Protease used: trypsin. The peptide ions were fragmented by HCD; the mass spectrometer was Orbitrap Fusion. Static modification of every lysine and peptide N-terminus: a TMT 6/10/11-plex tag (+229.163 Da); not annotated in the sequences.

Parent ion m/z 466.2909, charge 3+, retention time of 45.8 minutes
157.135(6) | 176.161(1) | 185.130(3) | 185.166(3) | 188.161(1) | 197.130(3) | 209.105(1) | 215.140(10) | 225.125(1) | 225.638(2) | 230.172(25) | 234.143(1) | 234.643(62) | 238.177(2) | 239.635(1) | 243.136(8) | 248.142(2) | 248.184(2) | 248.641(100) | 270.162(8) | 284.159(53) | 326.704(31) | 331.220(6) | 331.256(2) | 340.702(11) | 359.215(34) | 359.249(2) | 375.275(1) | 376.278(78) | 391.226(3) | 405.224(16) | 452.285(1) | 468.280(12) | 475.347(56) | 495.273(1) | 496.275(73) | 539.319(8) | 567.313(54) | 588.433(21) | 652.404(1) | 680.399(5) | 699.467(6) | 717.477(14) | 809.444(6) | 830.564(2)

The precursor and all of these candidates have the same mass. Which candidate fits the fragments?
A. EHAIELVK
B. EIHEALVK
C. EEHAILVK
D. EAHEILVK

A, sequence EHAIELVK.

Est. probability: 99%
Annotation: 157.135: int AI-CO, 185.130: int AI, 209.105: int HA, 215.140: int IE-CO, 225.125: int IE-H2O, 230.172: intact tag, 238.177: y_2++, 239.635: b_2-H2O++, 243.136: int IE, 248.641: b_2++, 284.159: b_3++, 331.220: a_1+, 340.702: b_4++, 359.215: b_1+, 359.249: y_1-NH3+, 376.278: y_1+, 405.224: b_5++, 468.280: a_2+, 475.347: y_2+, 496.275: b_2+, 539.319: a_3+, 567.313: b_3+, 588.433: y_3+, 652.404: a_4+, 680.399: b_4+, 699.467: y_4-H2O+, 717.477: y_4+, 809.444: b_5+, 830.564: y_5+